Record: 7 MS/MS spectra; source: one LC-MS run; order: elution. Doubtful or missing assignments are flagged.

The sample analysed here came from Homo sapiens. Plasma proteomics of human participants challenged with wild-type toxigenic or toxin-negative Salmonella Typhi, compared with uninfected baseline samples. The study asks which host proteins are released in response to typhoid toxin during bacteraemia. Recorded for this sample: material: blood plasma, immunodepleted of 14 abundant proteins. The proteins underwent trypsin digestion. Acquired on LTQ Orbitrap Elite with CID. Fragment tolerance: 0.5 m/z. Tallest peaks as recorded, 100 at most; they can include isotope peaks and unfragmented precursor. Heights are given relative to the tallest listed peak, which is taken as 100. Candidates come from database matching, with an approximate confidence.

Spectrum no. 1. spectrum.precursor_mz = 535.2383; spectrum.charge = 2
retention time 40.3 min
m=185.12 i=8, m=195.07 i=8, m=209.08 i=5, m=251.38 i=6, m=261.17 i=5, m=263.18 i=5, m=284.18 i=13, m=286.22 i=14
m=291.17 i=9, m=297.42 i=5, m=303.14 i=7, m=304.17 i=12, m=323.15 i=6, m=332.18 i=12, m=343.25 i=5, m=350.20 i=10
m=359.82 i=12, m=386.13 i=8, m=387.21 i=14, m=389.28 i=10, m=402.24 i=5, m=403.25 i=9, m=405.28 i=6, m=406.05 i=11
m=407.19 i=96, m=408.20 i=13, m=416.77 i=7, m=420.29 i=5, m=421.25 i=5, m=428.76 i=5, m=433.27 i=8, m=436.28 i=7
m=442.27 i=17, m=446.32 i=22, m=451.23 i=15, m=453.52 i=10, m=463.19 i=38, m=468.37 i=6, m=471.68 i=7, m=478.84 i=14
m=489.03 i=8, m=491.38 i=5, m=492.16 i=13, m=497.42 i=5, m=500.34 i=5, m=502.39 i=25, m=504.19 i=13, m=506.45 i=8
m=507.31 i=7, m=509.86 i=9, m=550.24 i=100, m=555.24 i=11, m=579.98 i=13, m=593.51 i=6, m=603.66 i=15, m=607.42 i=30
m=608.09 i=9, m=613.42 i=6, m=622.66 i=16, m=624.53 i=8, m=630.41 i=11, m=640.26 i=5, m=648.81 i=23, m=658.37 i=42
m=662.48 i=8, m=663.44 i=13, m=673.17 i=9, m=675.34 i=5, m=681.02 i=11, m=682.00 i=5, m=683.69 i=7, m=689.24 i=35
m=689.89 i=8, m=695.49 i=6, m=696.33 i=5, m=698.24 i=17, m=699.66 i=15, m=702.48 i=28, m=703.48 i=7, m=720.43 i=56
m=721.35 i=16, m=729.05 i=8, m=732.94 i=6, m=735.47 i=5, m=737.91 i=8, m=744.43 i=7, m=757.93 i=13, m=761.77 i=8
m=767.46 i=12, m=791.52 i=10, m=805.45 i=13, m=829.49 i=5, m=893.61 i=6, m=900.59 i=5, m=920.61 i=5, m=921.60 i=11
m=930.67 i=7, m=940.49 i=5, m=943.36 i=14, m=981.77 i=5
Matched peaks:
| m/z | ion |
|---|---|
| 303.14 | y2 +QR |
| 463.19 | y3 +C[Carbamidomethyl] |
| 550.24 | y4 +S |
| 663.44 | y5 +L |
| 720.43 | y6 +G |
| 442.27 | y7++ +Y |
| 350.20 | b3 +[Formyl]-GTY |
| 407.19 | b4 +G |
| 607.42 | b6 +LS |
| 767.46 | b7 +C[Carbamidomethyl] |
| 286.22 | y2-NH3 |
| 332.18 | b3-H2O |
| 408.20 | b4 isotope |
| 721.35 | y6 isotope |
Leading candidate: [Formyl]-GTYGLSC[Carbamidomethyl]QR - 0.85

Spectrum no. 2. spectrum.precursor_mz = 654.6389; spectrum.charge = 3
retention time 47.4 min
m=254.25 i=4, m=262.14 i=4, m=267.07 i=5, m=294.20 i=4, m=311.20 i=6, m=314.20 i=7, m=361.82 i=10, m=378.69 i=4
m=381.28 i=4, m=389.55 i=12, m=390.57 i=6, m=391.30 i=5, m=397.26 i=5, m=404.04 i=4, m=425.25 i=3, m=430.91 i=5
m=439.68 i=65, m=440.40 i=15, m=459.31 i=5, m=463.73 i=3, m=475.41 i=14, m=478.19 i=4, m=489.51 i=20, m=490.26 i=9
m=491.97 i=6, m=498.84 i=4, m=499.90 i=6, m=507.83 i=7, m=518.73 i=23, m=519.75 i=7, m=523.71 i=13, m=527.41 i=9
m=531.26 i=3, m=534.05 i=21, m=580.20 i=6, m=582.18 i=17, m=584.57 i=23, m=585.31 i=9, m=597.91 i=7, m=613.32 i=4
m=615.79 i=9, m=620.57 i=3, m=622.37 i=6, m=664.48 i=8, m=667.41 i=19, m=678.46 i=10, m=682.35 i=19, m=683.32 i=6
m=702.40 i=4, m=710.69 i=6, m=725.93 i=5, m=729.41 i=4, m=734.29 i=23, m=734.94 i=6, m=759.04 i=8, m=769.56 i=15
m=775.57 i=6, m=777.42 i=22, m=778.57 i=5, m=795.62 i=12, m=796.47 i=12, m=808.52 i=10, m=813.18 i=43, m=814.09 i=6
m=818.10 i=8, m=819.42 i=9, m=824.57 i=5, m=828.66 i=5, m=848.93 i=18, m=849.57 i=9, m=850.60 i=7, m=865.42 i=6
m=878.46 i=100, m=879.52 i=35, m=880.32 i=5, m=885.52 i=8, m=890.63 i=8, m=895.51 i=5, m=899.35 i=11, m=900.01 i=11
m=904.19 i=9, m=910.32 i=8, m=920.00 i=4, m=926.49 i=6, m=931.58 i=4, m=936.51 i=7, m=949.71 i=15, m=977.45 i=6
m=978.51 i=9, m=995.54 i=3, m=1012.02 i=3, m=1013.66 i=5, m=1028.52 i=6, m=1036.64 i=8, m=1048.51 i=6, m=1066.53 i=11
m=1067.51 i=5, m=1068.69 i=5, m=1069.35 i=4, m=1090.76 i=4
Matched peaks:
| m/z | ion |
|---|---|
| 667.41 | y6 |
| 878.46 | y8 +PN |
| 439.68 | y8++ |
| 949.71 | y9 +A |
| 475.41 | y9++ |
| 1036.64 | y10 +S |
| 584.57 | y11++ +M |
| 734.29 | y13++ +WL |
| 813.18 | y15++ +SA |
| 899.35 | y17++ +TA |
| 425.25 | b4 |
| 682.35 | b6 +AW |
| 795.62 | b7 +L |
| 926.49 | b8 +M |
| 1013.66 | b9 +S |
| 777.42 | b7-H2O |
| 534.05 | b10-H2O++ |
| 683.32 | b6 isotope |
| 778.57 | b7-H2O isotope |
| 879.52 | y8 isotope |
Leading candidate: [Formyl]-HTASAWLMSAPNSGPHNR - 0.85

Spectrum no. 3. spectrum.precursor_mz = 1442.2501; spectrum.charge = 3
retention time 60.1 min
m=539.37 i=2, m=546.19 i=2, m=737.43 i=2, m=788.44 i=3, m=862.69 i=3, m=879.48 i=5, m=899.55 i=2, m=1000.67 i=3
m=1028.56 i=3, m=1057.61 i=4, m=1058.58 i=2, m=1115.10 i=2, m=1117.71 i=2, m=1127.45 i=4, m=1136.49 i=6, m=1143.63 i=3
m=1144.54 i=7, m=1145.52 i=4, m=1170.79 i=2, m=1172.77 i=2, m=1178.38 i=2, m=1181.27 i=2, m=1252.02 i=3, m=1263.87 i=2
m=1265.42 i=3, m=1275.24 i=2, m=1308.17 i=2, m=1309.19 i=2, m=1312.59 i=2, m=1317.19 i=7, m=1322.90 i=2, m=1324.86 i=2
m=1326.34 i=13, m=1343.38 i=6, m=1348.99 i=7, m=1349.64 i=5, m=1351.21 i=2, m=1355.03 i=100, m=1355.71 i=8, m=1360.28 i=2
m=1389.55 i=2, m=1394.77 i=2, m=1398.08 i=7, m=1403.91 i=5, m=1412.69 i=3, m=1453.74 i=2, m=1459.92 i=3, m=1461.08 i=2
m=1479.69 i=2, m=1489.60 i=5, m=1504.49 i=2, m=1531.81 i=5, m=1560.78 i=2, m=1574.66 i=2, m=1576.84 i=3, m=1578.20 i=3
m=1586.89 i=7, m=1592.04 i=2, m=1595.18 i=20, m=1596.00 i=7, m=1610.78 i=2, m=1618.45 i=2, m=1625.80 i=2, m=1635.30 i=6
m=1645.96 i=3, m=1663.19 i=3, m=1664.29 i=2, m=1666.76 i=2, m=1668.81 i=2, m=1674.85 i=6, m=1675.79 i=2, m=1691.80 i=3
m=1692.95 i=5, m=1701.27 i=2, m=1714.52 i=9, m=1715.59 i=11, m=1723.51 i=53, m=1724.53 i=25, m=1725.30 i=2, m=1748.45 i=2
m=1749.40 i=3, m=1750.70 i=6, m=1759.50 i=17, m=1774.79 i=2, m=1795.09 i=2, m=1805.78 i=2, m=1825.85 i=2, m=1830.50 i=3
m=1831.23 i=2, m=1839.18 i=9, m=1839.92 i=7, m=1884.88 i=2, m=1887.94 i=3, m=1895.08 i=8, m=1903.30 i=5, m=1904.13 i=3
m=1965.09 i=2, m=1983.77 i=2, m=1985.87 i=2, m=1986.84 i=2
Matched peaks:
| m/z | ion |
|---|---|
| 1000.67 | y8 |
| 1144.54 | y10 +SG |
| 1531.81 | y13 +VC[Carbamidomethyl]Q |
| 1691.80 | y14 +C[Carbamidomethyl] |
| 1403.91 | y24++ |
| 1489.60 | y26++ +N[Deamidated]G |
| 1595.18 | y28++ +PN |
| 1723.51 | y30++ +PC[Carbamidomethyl] |
| 1759.50 | y31++ +A |
| 1839.18 | y32++ +C[Carbamidomethyl] |
| 1903.30 | y33++ +Q |
| 1355.03 | y35+++ +PC[Carbamidomethyl] |
| 879.48 | b7 |
| 1136.49 | b9 +PC[Carbamidomethyl] |
| 1181.27 | b21++ |
| 1663.19 | b29++ |
| 1715.59 | y30-NH3++ |
| 1145.52 | y10 isotope |
Leading candidate: FDPC[Carbamidomethyl]QC[Carbamidomethyl]APC[Carbamidomethyl]PNN[Deamidated]GRPTLSGTEC[Carbamidomethyl]LC[Carbamidomethyl]VC[Carbamidomethyl]QSGTYGENC[Carbamidomethyl]EK - 0.80; else FDPC[Carbamidomethyl]QC[Carbamidomethyl]APC[Carbamidomethyl]PNNGRPTLSGTEC[Carbamidomethyl]LC[Carbamidomethyl]VC[Carbamidomethyl]Q[Deamidated]SGTYGENC[Carbamidomethyl]EK - 0.10; else FDPC[Carbamidomethyl]QC[Carbamidomethyl]APC[Carbamidomethyl]PN[Deamidated]NGRPTLSGTEC[Carbamidomethyl]LC[Carbamidomethyl]VC[Carbamidomethyl]QSGTYGENC[Carbamidomethyl]EK - 0.05
Positional isomers that this scan does not fully resolve.

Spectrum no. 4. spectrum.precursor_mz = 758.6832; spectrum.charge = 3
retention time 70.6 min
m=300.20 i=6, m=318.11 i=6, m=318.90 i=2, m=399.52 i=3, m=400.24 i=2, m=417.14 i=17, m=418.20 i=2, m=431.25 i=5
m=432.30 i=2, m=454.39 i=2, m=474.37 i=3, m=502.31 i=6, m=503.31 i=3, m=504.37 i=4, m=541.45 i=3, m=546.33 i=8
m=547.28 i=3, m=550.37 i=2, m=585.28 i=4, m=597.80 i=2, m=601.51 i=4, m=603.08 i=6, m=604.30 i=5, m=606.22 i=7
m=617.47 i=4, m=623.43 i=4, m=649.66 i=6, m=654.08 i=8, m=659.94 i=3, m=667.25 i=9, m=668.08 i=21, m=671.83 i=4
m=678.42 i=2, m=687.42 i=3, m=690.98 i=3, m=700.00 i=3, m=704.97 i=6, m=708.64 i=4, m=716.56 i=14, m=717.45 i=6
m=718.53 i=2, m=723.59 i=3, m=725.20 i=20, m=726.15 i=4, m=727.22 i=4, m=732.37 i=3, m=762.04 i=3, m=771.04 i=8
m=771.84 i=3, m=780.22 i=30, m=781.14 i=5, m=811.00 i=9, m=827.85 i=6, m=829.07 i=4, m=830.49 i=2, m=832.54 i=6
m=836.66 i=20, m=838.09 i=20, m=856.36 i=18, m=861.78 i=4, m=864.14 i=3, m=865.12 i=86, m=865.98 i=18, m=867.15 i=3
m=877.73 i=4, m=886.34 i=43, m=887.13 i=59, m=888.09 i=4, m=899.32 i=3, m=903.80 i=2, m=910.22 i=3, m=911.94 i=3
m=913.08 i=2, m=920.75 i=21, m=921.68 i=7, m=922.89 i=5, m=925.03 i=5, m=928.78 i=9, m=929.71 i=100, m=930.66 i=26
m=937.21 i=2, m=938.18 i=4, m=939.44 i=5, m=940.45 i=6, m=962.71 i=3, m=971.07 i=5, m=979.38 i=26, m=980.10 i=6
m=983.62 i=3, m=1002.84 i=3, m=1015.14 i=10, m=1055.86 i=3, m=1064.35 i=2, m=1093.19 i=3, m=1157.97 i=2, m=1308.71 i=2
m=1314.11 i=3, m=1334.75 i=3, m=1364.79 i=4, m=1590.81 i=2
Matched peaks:
| m/z | ion |
|---|---|
| 541.45 | y10++ |
| 780.22 | y14++ |
| 836.66 | y15++ +I |
| 865.12 | y16++ +G |
| 929.71 | y17++ +E |
| 979.38 | y18++ +V |
| 318.11 | b3 +[Formyl]-MSA |
| 417.14 | b4 +V |
| 546.33 | b5 +E |
| 716.56 | b7 +GI |
| 667.25 | y6-H2O |
| 920.75 | y17-H2O++ |
| 300.20 | b3-H2O |
| 585.28 | b6-H2O |
| 856.36 | y16-H2O++ or y16-NH3++ |
| 418.20 | b4 isotope |
| 547.28 | b5 isotope |
| 717.45 | b7 isotope |
Leading candidate: [Formyl]-MSAVEGIC[Carbamidomethyl]TSESPVIDHQGTK - 0.85

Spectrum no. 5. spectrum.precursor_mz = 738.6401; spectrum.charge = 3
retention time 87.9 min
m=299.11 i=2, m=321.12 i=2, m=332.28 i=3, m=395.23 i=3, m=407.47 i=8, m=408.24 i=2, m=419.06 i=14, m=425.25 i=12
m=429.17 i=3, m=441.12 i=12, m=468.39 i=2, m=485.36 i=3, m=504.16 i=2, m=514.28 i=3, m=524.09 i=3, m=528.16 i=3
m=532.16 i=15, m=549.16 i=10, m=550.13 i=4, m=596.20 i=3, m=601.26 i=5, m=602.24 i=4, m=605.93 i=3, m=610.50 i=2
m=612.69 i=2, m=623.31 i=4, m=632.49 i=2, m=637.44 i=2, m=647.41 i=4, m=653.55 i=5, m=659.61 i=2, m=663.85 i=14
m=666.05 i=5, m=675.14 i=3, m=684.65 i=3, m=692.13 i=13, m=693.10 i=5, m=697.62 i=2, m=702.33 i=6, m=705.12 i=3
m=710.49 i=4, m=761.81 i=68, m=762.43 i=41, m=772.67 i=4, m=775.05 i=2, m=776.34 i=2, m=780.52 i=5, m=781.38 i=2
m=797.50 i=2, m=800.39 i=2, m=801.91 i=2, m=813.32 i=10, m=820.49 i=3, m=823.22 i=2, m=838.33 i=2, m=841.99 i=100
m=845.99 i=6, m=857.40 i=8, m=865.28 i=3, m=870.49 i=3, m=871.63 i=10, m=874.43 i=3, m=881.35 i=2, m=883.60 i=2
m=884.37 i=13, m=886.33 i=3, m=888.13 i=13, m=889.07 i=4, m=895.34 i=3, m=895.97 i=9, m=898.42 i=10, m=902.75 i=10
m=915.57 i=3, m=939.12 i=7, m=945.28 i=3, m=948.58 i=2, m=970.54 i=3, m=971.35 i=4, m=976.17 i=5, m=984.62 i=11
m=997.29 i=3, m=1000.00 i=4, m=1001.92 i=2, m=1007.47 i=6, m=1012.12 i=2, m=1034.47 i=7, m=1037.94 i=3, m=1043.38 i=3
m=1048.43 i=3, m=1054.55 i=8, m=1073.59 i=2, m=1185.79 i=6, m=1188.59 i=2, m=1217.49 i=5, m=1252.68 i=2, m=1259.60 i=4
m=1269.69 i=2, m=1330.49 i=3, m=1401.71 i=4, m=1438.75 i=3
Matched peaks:
| m/z | ion |
|---|---|
| 425.25 | y3 +SYR |
| 813.32 | y6 +C[Carbamidomethyl]EV |
| 884.37 | y7 +A |
| 1054.55 | y9 +GL |
| 1269.69 | y11 +SQ |
| 663.85 | y12++ +G |
| 761.81 | y14++ +PV |
| 841.99 | y15++ +C[Carbamidomethyl] |
| 898.42 | y16++ +I |
| 419.06 | b3 +C[Pyro-carbamidomethyl]DC[Carbamidomethyl] |
| 532.16 | b4 +I |
| 692.13 | b5 +C[Carbamidomethyl] |
| 945.28 | b8 +PVG |
| 1217.49 | b11 +SQG |
| 1330.49 | b12 +L |
| 895.34 | b16++ |
| 693.10 | b5 isotope |
Leading candidate: C[Pyro-carbamidomethyl]DC[Carbamidomethyl]IC[Carbamidomethyl]PVGSQGLAC[Carbamidomethyl]EVSYR - 0.75

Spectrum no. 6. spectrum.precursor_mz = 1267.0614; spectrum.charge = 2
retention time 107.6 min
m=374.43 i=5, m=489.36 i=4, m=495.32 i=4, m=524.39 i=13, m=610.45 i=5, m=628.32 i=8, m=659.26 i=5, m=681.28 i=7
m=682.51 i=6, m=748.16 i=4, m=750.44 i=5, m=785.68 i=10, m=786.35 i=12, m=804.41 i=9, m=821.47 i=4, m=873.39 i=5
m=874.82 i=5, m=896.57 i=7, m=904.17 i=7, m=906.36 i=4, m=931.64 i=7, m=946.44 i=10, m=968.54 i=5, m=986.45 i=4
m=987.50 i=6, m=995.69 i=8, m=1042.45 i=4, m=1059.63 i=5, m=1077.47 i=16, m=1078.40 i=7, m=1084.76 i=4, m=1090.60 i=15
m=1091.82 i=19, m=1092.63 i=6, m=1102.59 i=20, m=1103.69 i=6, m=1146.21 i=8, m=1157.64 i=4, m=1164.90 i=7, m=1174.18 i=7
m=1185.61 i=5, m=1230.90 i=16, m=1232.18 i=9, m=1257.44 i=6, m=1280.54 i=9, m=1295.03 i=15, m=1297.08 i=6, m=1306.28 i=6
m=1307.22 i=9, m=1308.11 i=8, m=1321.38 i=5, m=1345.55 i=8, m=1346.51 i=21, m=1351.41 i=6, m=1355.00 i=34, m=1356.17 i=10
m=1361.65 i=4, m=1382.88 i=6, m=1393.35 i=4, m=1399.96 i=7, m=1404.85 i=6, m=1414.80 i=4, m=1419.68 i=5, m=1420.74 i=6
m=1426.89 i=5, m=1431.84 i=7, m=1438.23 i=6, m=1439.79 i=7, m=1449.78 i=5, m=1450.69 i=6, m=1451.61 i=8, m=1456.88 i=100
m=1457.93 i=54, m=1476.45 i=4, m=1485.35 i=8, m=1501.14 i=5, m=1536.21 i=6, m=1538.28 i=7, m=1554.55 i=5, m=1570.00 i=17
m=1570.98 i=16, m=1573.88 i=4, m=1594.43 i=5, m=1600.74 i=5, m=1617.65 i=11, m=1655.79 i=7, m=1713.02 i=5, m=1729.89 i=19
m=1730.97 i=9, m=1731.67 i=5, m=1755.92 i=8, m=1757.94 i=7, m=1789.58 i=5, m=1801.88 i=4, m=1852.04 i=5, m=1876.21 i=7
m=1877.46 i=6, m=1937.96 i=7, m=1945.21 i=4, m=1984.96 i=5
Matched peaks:
| m/z | ion |
|---|---|
| 489.36 | y4 |
| 1102.59 | y9 |
| 1456.88 | y12 +PWA |
| 1570.00 | y13 +I |
| 785.68 | y13++ |
| 1729.89 | y14 +C[Carbamidomethyl] |
| 804.41 | b9 |
| 1077.47 | b11 +C[Carbamidomethyl]I |
| 1439.79 | y12-NH3 |
| 1984.96 | y17-H2O |
| 628.32 | b7-H2O |
| 786.35 | b9-H2O |
| 946.44 | b10-H2O |
| 1078.40 | b11 isotope |
| 1103.69 | y9 isotope |
| 1457.93 | y12 isotope |
| 1570.98 | y13 isotope |
| 1730.97 | y14 isotope |
Leading candidate: [Formyl]-SGAGTEDSAC[Carbamidomethyl]IPWAYYSTVDQVK - 0.35

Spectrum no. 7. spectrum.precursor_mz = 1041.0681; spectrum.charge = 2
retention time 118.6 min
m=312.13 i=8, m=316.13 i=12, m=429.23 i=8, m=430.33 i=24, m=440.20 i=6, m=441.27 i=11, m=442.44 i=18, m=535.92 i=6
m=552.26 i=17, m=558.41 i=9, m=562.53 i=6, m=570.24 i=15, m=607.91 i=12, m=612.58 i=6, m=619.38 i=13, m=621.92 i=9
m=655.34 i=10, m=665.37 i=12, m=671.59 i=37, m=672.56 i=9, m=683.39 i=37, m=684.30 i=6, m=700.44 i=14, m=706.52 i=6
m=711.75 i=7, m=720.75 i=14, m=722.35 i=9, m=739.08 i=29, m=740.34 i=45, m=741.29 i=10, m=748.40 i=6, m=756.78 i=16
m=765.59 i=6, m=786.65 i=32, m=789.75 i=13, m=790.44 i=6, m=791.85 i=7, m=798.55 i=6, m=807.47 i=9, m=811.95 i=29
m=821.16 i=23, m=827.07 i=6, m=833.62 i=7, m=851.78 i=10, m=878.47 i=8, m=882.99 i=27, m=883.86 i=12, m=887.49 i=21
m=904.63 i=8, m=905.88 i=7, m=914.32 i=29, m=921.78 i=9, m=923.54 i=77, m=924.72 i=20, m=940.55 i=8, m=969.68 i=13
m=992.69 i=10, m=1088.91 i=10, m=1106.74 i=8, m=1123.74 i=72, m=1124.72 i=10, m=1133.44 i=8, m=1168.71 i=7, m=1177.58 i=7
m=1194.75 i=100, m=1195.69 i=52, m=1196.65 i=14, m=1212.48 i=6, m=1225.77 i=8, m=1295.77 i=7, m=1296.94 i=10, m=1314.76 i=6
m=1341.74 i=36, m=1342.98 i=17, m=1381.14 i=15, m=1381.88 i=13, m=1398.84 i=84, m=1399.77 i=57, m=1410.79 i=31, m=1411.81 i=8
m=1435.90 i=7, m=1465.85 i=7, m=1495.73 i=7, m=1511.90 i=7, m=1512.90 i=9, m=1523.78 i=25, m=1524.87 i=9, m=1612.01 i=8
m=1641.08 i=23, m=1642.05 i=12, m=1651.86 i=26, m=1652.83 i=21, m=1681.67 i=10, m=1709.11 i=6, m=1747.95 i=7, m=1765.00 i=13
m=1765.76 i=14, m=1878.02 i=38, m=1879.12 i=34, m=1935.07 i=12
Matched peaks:
| m/z | ion |
|---|---|
| 430.33 | y4 |
| 558.41 | y5 +Q |
| 786.65 | y7 +DL |
| 923.54 | y8 +H |
| 1123.74 | y10 +SL |
| 562.53 | y10++ |
| 1194.75 | y11 +A |
| 1341.74 | y12 +F |
| 1398.84 | y13 +G |
| 1511.90 | y14 +L |
| 821.16 | y15++ +E |
| 312.13 | b3 +[Formyl]-ILG |
| 441.27 | b4 +E |
| 570.24 | b5 +E |
| 683.39 | b6 +L |
| 740.34 | b7 +G |
| 887.49 | b8 +F |
| 1295.77 | b12 |
| 1410.79 | b13 +D |
| 1523.78 | b14 +L |
| 1651.86 | b15 +Q |
| 1765.00 | b16 +L |
| 882.99 | b16++ |
| 1878.02 | b17 +L |
| 1935.07 | b18 +G |
| 1106.74 | y10-NH3 |
| 552.26 | b5-H2O |
| 665.37 | b6-H2O |
| 722.35 | b7-H2O |
| 940.55 | b9-H2O |
| 1747.95 | b16-NH3 |
| 655.34 | a6 |
| 1495.73 | a14 |
| 671.59 | y6 or y12++ |
| 684.30 | b6 isotope |
| 741.29 | b7 isotope |
| 924.72 | y8 isotope |
| 1124.72 | y10 isotope |
| 1195.69 | y11 isotope |
| 1399.77 | y13 isotope |
| 1411.81 | b13 isotope |
| 1524.87 | b14 isotope |
| 1652.83 | b15 isotope |
| 1879.12 | b17 isotope |
Leading candidate: [Formyl]-ILGEELGFASLHDLQLLGK - 0.85